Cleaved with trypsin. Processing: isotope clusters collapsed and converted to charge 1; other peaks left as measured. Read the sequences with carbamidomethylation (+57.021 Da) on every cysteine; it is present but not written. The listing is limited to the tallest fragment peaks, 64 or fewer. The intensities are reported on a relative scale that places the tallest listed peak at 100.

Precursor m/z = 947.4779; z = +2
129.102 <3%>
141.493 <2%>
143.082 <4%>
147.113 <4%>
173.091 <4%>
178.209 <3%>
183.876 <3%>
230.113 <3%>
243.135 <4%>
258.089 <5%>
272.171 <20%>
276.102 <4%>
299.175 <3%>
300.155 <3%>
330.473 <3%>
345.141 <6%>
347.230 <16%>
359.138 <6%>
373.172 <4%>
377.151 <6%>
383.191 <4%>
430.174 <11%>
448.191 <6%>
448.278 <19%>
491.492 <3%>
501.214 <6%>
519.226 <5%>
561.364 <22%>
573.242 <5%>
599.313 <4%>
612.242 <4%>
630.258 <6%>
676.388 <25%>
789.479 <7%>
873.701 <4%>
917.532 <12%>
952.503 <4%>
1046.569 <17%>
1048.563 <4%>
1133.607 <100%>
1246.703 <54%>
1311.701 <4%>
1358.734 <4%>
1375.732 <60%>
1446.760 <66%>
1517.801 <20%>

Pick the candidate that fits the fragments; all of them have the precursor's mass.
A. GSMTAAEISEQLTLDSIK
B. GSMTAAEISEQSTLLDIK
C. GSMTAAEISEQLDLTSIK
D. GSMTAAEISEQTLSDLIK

Answer C: GSMTAAEISEQLDLTSIK. Matched b and y ions stand at 15 for A, 13 for B, 17 for C and 13 for D.

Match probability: 0.99
Annotated peaks:
- 147.113: y(1)
- 347.230: y(3)
- 448.278: y(4)
- 561.364: y(5)
- 676.388: y(6)
- 789.479: y(7)
- 917.532: y(8)
- 1046.569: y(9)
- 1133.607: y(10)
- 1246.703: y(11)
- 1375.732: y(12)
- 1446.760: y(13)
- 1517.801: y(14)
- 276.102: b(3)
- 377.151: b(4)
- 448.191: b(5)
- 519.226: b(6)
- 129.102: y(1)-H2O
- 258.089: b(3)-H2O
- 359.138: b(4)-H2O
- 430.174: b(5)-H2O
- 501.214: b(6)-H2O
- 630.258: b(7)-H2O
- 143.082: int(AA)
- 173.091: int(TA)
- 243.135: int(EI)
- 345.141: int(SEQ)
- 373.172: int(TAAE)